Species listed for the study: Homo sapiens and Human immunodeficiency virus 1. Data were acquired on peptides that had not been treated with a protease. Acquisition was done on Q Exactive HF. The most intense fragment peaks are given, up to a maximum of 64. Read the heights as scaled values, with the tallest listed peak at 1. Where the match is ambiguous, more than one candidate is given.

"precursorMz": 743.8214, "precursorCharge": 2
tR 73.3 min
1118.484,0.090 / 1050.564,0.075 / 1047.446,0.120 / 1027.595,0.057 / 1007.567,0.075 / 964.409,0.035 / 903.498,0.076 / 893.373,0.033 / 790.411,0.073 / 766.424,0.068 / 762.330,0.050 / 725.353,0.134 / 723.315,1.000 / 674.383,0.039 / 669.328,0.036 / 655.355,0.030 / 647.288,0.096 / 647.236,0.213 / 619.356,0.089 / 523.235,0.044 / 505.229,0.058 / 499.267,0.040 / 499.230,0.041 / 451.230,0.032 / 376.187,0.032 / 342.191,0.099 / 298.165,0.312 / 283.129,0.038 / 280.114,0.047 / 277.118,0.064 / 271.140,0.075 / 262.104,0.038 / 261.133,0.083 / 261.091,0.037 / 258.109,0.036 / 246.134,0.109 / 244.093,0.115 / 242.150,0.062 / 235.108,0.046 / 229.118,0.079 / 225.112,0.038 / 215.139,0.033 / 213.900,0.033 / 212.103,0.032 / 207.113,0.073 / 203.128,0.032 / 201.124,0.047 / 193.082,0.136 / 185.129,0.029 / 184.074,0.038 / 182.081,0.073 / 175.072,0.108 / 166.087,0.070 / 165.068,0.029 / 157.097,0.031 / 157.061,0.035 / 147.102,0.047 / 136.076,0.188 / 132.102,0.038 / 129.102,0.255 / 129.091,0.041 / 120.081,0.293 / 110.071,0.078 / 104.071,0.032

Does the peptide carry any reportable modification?
No, nothing to report.

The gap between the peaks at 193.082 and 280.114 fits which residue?
Gap of 87.032 observed, consistent with residue mass 87.032 for serine (S).

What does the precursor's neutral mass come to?
First m/z − 1.00728, then × 2: 1485.628 Da.

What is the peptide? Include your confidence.
1. LDFEQEMATAASSS (prob. 99%)

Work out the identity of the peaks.
120.081  Imm-F
175.072  y2-H2O
193.082  y2
201.124  a2
229.118  b2
262.104  y3-H2O
280.114  y3
376.187  b3
505.229  b4
523.235  y6
762.330  b6
893.373  b7
964.409  b8
1047.446  b9-H2O
1118.484  b10-H2O

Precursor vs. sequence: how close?
The calculated m/z comes out at 743.8219, for an error of -0.7 ppm.

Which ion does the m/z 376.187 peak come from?
The peak at m/z 376.187 belongs to b3, i.e. the first 3 residues (LDF), charge 1+.

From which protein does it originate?
Actin, cytoplasmic 2 (ACTG1, P63261, Homo sapiens), residues 221 to 234 (other genes whose proteins hold it: 2).